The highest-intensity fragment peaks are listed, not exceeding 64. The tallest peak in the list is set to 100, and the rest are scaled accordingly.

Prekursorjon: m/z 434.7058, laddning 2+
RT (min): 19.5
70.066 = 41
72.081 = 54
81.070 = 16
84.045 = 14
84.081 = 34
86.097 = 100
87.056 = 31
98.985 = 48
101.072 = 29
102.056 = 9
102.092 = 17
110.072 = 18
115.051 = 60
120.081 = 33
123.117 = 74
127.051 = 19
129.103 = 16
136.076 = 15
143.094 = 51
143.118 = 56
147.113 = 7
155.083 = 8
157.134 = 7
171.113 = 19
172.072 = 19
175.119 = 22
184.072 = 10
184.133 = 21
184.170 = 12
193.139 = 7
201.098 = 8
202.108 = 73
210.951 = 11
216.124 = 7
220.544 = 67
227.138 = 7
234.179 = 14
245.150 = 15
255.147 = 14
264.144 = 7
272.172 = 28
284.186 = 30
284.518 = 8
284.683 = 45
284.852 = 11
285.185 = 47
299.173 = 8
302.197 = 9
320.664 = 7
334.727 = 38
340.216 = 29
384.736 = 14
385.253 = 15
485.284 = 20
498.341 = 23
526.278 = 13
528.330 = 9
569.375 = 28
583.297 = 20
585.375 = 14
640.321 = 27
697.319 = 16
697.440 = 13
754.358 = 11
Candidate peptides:
1. GGGGGGFRGF - 0.70
Neutral mass: 867.397 Da
Fragment ions: 87.056: a2; 115.051: b2; 120.081: F immonium; 172.072: b3; 320.664: y6++; 526.278: y4; 583.297: y5; 640.321: y6; 754.358: y8

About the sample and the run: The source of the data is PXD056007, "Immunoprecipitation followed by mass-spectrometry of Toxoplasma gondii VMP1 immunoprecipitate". Material from Toxoplasma gondii RH was analysed. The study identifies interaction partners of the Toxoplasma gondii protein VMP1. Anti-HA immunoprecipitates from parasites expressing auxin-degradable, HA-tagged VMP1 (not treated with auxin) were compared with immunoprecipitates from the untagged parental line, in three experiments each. Recorded for this sample: strain: RH TIR1; material: tachyzoites grown in human foreskin fibroblasts; genotype: VMP1 auxin-inducible degron, HA-tagged; treatment: no auxin (IAA); time: 48 h post-infection; extract: anti-HA immunoprecipitate. The protease used was trypsin. The peptide ions were fragmented by HCD; the mass spectrometer was Q Exactive HF.